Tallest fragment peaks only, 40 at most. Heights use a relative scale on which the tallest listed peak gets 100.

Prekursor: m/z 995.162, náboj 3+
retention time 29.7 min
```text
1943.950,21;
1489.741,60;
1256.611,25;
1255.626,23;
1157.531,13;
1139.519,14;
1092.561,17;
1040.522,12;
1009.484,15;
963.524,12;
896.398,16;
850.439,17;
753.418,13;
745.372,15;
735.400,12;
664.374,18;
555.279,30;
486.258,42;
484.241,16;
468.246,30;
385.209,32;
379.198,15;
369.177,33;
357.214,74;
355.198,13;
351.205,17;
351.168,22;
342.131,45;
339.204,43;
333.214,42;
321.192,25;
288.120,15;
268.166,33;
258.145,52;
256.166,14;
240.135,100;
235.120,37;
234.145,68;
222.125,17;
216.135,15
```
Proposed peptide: EKVEPAVSEAPEDIPHYELADMSIVSK
How sure: firm
Other candidates: nothing close
Modifications: none
Theoretical neutral mass: 2982.4532 Da
Organism: Nitrospira moscoviensis
Neutral mass: 2982.464 Da
Order not fixed by the main ion series: E1-K2, P5-V7, S8-A10, P11-I14, P15-H16, A20-D21, M22-I24, S26-K27
Annotation:
m/z 216.14: y2-H2O
m/z 234.15: y2
m/z 235.12: b4-NH3++
m/z 240.14: b2-H2O
m/z 258.15: b2
m/z 268.17: internal PAV
m/z 288.12: internal SEA
m/z 333.21: y3
m/z 339.20: b3-H2O
m/z 342.13: internal PED
m/z 355.20: internal PAVS
m/z 357.21: b3
m/z 468.25: b4-H2O
m/z 484.24: internal PAVSE
m/z 486.26: b4
m/z 555.28: internal PAVSEA
m/z 664.37: y6
m/z 735.40: b7-H2O
m/z 745.37: y13++
m/z 753.42: b7
m/z 850.44: y8
m/z 963.52: y9
m/z 1040.52: b10
m/z 1092.56: y10
m/z 1255.63: y11
m/z 1489.74: y13
m/z 1943.95: y17

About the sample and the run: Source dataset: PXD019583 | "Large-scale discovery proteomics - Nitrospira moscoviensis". The sample was obtained from Nitrospira moscoviensis. Conditions of this sample: strain: M-1; genome: NZ_CP011801.1; material: cells; medium: NOB mineral salts medium with nitrite; setting: membrane bioreactor, steady state; extract: membrane protein fraction (DDM solubilised). Digest: trypsin. Source instrument: Q Exactive.